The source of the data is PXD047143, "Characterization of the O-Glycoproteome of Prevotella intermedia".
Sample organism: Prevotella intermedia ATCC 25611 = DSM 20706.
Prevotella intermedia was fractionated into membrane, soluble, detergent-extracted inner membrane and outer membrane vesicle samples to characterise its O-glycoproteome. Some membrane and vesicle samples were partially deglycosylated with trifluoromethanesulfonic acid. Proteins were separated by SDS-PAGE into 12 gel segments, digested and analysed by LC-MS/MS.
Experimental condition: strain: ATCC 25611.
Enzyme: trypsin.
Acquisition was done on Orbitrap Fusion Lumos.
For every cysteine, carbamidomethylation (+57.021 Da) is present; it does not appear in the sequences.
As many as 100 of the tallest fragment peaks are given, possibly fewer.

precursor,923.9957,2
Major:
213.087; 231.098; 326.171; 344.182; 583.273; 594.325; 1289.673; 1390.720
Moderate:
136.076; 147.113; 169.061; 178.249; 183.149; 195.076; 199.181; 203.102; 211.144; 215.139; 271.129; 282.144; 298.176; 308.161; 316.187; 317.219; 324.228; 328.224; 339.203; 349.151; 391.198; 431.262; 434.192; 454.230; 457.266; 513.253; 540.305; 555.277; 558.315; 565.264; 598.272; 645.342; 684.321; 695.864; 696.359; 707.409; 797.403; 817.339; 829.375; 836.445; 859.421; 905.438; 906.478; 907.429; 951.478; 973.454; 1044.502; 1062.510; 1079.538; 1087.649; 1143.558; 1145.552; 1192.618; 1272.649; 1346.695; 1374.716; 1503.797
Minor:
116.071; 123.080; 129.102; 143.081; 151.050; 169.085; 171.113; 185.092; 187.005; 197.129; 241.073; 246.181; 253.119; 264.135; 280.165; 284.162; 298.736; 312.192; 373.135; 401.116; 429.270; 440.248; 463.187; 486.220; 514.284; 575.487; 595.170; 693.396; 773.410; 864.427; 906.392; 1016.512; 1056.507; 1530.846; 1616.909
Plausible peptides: {"(+42.01)-TSLITPIQDEIYNAVK": "85%"}
Calculated mass: 1845.9724 Da
Cleavages seen: 14 of 15
Neutral mass: 1845.977 Da
What each peak is:
116.071	a1+
129.102	y1-H2O+
136.076	immonium Y
147.113	y1+
171.113	int AV
183.149	int PI-CO
197.129	int IT-H2O
203.102	a2+
211.144	int PI
213.087	b2-H2O+
215.139	int IT
231.098	b2+
246.181	y2+
312.192	int ITP
316.187	a3+
317.219	y3+
326.171	b3-H2O+
328.224	int LIT
339.203	int PIQ
344.182	b3+
349.151	int YNA
373.135	int QDE
391.198	int IYN
429.270	a4+
431.262	y4+
440.248	int TPIQ
454.230	int PIQD
457.266	b4+
486.220	int IQDE
540.305	b5-H2O+
558.315	b5+
583.273	int PIQDE
594.325	y5+
645.342	y11++
695.864	y12++
696.359	int PIQDEI
707.409	y6+
836.445	y7+
951.478	y8+
1062.510	y9-NH3+
1079.538	y9+
1192.618	y10+
1272.649	y11-NH3+
1289.673	y11+
1390.720	y12+
1503.797	y13+